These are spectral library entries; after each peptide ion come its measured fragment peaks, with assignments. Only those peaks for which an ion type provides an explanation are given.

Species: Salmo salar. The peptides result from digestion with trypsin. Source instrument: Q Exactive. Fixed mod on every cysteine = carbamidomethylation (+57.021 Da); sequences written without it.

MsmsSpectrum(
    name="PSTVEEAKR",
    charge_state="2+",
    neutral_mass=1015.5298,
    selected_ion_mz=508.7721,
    masses=np.array([157.097, 173.128, 175.119, 201.123, 374.250, 503.292, 632.333, 731.398, 832.447, 919.480]),
    heights=np.array([16, 24, 73, 22, 24, 30, 78, 27, 31, 100]),
    assignment=["a2", "int(TV-CO)", "y1", "int(TV)", "y3", "y4", "y5", "y6", "y7", "y8"]
)
Match confidence: 0.99